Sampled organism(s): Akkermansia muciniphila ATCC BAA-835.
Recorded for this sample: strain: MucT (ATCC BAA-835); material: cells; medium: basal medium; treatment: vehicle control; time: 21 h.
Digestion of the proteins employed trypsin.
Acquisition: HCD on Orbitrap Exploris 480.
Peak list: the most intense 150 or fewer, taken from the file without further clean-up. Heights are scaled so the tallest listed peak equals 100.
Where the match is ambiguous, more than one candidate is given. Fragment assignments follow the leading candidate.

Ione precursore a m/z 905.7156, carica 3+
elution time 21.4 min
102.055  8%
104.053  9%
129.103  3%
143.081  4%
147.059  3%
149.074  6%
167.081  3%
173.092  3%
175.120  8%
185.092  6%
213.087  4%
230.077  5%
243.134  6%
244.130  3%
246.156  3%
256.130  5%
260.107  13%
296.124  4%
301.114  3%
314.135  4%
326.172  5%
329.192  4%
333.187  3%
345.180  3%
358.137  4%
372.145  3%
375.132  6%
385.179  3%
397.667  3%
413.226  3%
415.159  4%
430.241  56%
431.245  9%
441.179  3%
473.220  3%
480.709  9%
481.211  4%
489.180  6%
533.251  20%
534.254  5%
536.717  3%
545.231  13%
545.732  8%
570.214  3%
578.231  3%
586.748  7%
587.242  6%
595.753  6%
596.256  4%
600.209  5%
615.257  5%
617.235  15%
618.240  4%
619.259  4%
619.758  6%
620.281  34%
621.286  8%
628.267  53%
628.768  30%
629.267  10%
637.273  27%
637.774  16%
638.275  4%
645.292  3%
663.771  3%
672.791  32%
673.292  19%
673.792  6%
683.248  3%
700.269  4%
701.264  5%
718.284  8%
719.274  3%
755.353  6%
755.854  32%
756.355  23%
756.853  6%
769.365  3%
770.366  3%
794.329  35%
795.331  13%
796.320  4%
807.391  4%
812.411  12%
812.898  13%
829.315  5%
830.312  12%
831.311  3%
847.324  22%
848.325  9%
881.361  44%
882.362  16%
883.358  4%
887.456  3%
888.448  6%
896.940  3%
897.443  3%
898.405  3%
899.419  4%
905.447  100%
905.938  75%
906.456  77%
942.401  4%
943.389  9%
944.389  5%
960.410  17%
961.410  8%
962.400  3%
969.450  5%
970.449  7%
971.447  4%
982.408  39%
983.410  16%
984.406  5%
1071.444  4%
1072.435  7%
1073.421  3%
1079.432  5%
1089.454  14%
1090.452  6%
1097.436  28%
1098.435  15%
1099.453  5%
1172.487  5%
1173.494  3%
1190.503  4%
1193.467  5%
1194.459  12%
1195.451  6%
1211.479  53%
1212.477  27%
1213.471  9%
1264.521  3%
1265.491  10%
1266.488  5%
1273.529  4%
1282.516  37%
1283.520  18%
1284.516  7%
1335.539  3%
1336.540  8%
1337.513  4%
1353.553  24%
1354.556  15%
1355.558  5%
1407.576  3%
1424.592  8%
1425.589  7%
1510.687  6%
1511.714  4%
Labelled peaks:
175.120	y1
246.156	y2
333.187	y3
430.241	y4
533.251	y5
620.281	y6
794.329	y7
397.667	y7^2
881.361	y8
441.179	y8^2
982.408	y9
1097.436	y10
1211.479	y11
1282.516	y12
1353.553	y13
1424.592	y14
260.107	b2
375.132	b3
489.180	b4
617.235	b5
718.284	b6
847.324	b7
960.410	b8
1089.454	b9
1190.503	b10
1079.432	y10-H2O
1193.467	y11-H2O
1194.459	y11-NH3
1265.491	y12-NH3
1335.539	y13-H2O
1407.576	y14-NH3
600.209	b5-NH3
700.269	b6-H2O
829.315	b7-H2O
942.401	b8-H2O
943.389	b8-NH3
1071.444	b9-H2O
1072.435	b9-NH3
1172.487	b10-H2O
1273.529	b11-H2O
143.081	AA internal
167.081	PS-H2O internal
173.092	TA internal
185.092	PS internal
230.077	DN internal
243.134	EL internal
244.130	TAA internal
256.130	PSA internal
301.114	AND internal
345.180	TTAA internal
358.137	QDN internal
102.055	imm. E
104.053	imm. M
431.245	y4 iso1
534.254	y5 iso1
618.240	b5 iso1
621.286	y6 iso1
795.331	y7 iso1
848.325	b7 iso1
882.362	y8 iso1
883.358	y8 iso2
944.389	b8-NH3 iso1
961.410	b8 iso1
983.410	y9 iso1
984.406	y9 iso2
1090.452	b9 iso1
1098.435	y10 iso1
1173.494	b10-H2O iso1
1212.477	y11 iso1
1213.471	y11 iso2
1266.488	y12-NH3 iso1
1283.520	y12 iso1
1284.516	y12 iso2
1354.556	y13 iso1
1355.558	y13 iso2
1425.589	y14 iso1
Rank 1: MQDNQTELETTAAANDTSC(pam)SCPSAR
Estimated probability: 0.90
Modifications: propionamide on C19
Precursor mass error: +1.2 ppm
Matched intensity: 52%
Taxon: Akkermansia muciniphila